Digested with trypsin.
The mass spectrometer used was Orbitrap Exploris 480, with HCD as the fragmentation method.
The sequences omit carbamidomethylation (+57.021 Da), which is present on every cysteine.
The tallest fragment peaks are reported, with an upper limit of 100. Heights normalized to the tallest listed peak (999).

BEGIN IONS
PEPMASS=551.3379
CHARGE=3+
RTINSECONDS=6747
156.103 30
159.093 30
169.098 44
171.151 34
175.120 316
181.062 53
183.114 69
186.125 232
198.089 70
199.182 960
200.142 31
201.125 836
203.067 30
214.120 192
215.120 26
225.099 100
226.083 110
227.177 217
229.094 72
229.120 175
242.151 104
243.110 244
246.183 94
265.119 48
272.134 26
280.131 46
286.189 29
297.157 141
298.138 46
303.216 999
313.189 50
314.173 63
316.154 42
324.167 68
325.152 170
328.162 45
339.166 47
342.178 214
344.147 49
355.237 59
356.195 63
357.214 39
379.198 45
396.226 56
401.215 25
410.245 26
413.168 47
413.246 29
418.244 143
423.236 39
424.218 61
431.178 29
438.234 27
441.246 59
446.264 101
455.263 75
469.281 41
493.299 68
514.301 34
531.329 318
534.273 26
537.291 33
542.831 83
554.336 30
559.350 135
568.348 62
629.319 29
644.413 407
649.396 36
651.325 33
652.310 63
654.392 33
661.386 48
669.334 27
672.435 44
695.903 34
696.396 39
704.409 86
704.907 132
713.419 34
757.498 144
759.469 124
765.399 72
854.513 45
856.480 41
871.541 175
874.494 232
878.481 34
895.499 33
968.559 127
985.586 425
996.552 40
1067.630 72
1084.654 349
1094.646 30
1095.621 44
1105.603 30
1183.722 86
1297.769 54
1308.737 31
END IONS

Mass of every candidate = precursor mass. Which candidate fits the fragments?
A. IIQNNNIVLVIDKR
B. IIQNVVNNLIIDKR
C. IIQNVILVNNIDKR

B, that is, IIQNVVNNLIIDKR. Ion types: b and y; matched: 10 for A, 19 for B and 13 for C.

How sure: very strong
Identified fragments:
m/z 175.120: y1
m/z 186.125: internal NV-CO
m/z 199.182: a2
m/z 201.125: internal ID-CO
m/z 214.120: internal NV
m/z 227.177: b2
m/z 229.094: internal NN
m/z 229.120: internal ID
m/z 242.151: internal IQ
m/z 243.110: internal QN
m/z 286.189: y2-NH3
m/z 303.216: y2
m/z 313.189: internal NVV
m/z 328.162: internal VNN
m/z 342.178: internal QNV
m/z 355.237: b3
m/z 356.195: internal IQN
m/z 357.214: internal IDK
m/z 401.215: y3-NH3
m/z 418.244: y3
m/z 441.246: internal QNVV
m/z 455.263: internal IQNV
m/z 469.281: b4
m/z 493.299: y8 2+
m/z 514.301: y4-NH3
m/z 531.329: y4
m/z 542.831: y9 2+
m/z 568.348: b5
m/z 644.413: y5
m/z 704.409: y12-H2O 2+
m/z 704.907: y12-NH3 2+
m/z 713.419: y12 2+
m/z 757.498: y6
m/z 854.513: y7-NH3
m/z 871.541: y7
m/z 878.481: b8-NH3
m/z 895.499: b8
m/z 968.559: y8-NH3
m/z 985.586: y8
m/z 1067.630: y9-NH3
m/z 1084.654: y9
m/z 1183.722: y10
m/z 1297.769: y11